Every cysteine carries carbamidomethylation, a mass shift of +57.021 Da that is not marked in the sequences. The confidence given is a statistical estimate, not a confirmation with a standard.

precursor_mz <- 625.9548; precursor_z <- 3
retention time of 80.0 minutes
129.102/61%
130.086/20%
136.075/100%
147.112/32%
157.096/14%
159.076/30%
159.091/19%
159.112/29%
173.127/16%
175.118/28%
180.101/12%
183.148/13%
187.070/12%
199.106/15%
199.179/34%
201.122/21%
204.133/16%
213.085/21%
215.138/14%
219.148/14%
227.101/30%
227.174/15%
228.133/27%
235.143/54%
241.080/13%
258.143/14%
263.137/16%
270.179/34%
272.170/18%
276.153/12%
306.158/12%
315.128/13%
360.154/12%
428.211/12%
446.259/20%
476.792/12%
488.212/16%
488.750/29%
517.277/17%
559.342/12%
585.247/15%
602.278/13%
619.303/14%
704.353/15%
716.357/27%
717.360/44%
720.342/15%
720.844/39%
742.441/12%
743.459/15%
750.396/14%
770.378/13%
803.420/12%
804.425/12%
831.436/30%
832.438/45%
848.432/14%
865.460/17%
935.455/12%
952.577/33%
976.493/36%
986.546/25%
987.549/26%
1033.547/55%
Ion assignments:
147.112  y_1 +K
276.153  y_2 +E
750.396  y_6
976.493  y_8 +PE
488.750  y_8++
187.070  b_2 +DA
129.102  y_1-H2O
130.086  y_1-NH3
258.143  y_2-H2O
159.076  a_2
Top hit: DAPETQEEPEEFVVEK
Confidence: 90%
Formula: C81H122N18O33; Precursor error: +0.2 ppm; Share of listed intensity explained: 18%; Backbone bonds with an ion: 5 of 15; Protein: Chromobox homolog 3a (HP1 gamma homolog, Drosophila) (CBX3, A0A671Y598); Protein's organism: Sparus aurata; Precursor neutral mass: 1874.843 Da; Residues whose order the peaks leave open: D1-A2, P3-E8, P9-E10, E11-V14

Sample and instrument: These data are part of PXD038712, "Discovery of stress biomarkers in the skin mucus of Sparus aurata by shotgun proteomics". The analysed material came from Sparus aurata. Conditions of this sample: material: skin mucus; treatment: hypoxia. Digestion protease: trypsin. The mass spectrometer was Q Exactive.